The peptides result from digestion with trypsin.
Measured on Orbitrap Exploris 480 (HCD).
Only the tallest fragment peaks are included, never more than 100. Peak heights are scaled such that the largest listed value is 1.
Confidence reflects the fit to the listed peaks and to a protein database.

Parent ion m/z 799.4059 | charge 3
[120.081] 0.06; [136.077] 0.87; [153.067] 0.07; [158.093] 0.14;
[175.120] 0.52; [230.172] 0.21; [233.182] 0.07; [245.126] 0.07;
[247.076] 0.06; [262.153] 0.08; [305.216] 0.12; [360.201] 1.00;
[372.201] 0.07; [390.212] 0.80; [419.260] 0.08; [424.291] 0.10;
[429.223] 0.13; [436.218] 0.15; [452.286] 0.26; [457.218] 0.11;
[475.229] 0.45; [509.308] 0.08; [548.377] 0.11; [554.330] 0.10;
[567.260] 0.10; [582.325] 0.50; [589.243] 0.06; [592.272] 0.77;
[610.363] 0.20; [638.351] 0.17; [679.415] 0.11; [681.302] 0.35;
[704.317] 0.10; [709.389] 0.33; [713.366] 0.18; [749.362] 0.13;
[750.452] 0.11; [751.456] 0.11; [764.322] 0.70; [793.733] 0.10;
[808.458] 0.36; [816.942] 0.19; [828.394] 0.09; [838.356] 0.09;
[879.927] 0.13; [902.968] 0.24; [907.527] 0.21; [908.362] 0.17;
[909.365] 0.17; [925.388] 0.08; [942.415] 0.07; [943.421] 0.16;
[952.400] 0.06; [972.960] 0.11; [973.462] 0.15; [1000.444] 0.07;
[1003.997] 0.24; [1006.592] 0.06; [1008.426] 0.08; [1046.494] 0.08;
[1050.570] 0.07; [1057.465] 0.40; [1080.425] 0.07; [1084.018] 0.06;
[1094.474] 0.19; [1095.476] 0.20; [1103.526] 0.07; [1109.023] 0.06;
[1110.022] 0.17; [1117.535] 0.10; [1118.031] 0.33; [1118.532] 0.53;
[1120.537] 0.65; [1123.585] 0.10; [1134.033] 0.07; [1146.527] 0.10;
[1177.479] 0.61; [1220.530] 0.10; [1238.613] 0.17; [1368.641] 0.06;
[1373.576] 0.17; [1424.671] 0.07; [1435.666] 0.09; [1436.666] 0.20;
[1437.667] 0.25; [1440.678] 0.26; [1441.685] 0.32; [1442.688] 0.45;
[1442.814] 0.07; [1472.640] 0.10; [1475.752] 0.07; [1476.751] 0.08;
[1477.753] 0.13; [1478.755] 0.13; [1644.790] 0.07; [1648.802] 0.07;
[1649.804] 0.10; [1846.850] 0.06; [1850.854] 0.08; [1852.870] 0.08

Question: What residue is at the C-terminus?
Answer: That is arginine (R).

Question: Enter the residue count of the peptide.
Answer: It contains 21 residues.

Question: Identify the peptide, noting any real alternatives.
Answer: (tmtpro)-FGEAVVVGRPGSGDGDSDQSR [99%]

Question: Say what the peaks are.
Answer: 390.212 = y3, 592.272 = y5, 764.322 = y7, 1177.479 = y12, 175.120 = y1, 808.458 = b5, 709.389 = b4, 452.286 = b1, 902.968 = b16(2+), 1003.997 = b18(2+), 907.527 = b6, 610.363 = b9(2+), 816.942 = b14(2+), 1373.576 = y14-NH3, 638.351 = b3, 973.462 = y20(2+) isotope, 158.093 = y1-NH3, 879.927 = y18(2+), 305.216 = intact tag, 972.960 = y20(2+), 1472.640 = y15-NH3, 424.291 = a1, 793.733 = prec-NH3(3+), 509.308 = b2, 262.153 = y2, 1442.814 = b12-H2O, 245.126 = y2-NH3, 1080.425 = y11, 372.201 = y3-H2O, 1006.592 = b7, 120.081 = immonium F, 589.243 = y12(2+)

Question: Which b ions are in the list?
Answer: b1, b2, b3, b4, b5, b6, b7, b9, b14, b16 and b18.

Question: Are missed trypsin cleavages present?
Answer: No missed cleavages.

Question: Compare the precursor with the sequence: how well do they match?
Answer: With a calculated m/z of 799.3969, the error comes to +11.3 ppm.